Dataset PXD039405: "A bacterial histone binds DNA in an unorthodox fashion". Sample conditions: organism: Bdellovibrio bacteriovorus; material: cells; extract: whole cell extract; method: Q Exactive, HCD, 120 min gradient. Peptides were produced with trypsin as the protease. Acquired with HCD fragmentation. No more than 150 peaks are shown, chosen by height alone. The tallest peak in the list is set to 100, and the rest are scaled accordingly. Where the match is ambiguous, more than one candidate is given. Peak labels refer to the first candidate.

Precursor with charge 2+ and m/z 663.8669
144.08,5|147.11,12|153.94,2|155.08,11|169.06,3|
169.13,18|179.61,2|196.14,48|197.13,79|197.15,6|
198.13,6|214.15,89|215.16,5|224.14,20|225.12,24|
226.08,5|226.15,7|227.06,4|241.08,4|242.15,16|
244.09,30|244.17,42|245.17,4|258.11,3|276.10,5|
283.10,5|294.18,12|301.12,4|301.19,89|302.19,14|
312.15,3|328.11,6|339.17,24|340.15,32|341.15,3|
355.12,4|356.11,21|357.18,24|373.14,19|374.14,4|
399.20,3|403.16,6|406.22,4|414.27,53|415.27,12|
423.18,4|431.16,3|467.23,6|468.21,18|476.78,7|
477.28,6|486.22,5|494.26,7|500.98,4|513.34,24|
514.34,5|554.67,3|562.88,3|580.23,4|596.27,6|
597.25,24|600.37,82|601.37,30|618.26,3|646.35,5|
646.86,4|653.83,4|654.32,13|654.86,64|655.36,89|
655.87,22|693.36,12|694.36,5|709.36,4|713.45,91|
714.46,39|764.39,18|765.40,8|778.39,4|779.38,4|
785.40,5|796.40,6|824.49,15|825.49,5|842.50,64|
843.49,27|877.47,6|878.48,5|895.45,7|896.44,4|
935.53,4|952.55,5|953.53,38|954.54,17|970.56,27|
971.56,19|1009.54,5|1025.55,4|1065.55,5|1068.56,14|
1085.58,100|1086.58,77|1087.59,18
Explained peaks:
y1 147.11
y2 244.17
y3 301.19
y4 414.27
y5 513.34
y6 600.37
y7 713.45
y8 842.50
y9 970.56
y10 1085.58
b2 242.15
b3 357.18
y2-H2O 226.15
y8-H2O 824.49
y9-H2O 952.55
y9-NH3 953.53
y9-H2O^2+ 476.78
y10-NH3 1068.56
b2-H2O 224.14
b2-NH3 225.12
b3-H2O 339.17
b3-NH3 340.15
b4-H2O 467.23
b4-NH3 468.21
b5-NH3 597.25
b6-H2O 709.36
b8-H2O 895.45
b10-H2O 1065.55
a2 214.15
precursor-H2O^2+ 654.86
int GP 155.08
int DQ 244.09
int QE 258.11
int DQE 373.14
a2 isotope 215.16
y2 isotope 245.17
y3 isotope 302.19
b3-NH3 isotope 341.15
int DQE isotope 374.14
y4 isotope 415.27
y9-H2O^2+ isotope 477.28
y6 isotope 601.37
precursor-H2O^2+ isotope 655.36
precursor-H2O^2+ 2nd isotope 655.87
y7 isotope 714.46
y8-H2O isotope 825.49
y9-NH3 isotope 954.54
y9 isotope 971.56
y10 isotope 1086.58
y10 2nd isotope 1087.59
Hits:
1. QIDQELSVLGPK (99%)
Modifications: none
Formula: C58H99N15O20
Intensity explained: 77%
Bond coverage: 10 of 11
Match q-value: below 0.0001
Source protein: Peptidase M3 (B9G79_03510, A0A1Z3ND55)
Taxon: Bdellovibrio bacteriovorus
Order not shown by the fragments: Q1-I2
Likely co-fragmented peptide: QGDFLAAQAEFK, 2+, precursor 662.83. Ions: y2 294.18, b3 301.12, y4 494.26, y6 693.36, y7 764.39